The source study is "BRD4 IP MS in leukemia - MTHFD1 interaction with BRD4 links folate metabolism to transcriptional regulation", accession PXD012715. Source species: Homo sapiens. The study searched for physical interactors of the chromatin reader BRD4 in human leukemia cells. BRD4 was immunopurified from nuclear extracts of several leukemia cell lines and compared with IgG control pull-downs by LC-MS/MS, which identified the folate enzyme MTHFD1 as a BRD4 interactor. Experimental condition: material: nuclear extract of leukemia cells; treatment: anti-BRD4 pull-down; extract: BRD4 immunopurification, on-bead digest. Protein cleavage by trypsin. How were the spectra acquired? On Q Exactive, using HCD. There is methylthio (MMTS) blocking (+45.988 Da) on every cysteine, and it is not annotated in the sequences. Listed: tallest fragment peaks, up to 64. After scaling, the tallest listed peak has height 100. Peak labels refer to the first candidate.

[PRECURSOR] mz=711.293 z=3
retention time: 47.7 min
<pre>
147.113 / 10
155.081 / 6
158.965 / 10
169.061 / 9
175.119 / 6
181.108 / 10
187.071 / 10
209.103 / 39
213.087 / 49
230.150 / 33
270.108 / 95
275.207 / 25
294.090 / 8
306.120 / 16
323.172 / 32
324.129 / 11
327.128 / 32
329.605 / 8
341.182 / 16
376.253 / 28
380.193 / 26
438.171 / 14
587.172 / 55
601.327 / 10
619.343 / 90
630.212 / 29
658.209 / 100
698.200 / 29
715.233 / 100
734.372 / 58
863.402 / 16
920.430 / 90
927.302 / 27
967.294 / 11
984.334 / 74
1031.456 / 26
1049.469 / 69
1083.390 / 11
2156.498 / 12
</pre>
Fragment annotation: 147.113 y1 | 155.081 internal GP | 181.108 a2 | 187.071 internal AD | 209.103 b2 | 213.087 internal PD | 230.150 internal TK | 270.108 internal GPD | 275.207 y2 | 294.090 b5 2+ | 306.120 b3-H2O | 324.129 b3 | 327.128 internal GPDG | 329.605 b6 2+ | 376.253 y3 | 438.171 b4 | 587.172 b5 | 601.327 y6-H2O | 619.343 y6 | 630.212 a6 | 658.209 b6 | 698.200 b7-NH3 | 715.233 b7 | 734.372 y7 | 863.402 y8 | 920.430 y9 | 927.302 b9 | 967.294 b10-NH3 | 984.334 b10 | 1031.456 y10-H2O | 1049.469 y10 | 1083.390 b11
Shortlist:
- HADNCAGPDGVEGEN(deam)GGETKK (prob. 99%)
Mods: deamidation on N15; Theoretical neutral mass: 2130.8582 Da; Intensity explained: 91%; Cleavages seen: 16 of 20; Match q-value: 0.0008; Taxon: Homo sapiens; Precursor neutral mass: 2130.857 Da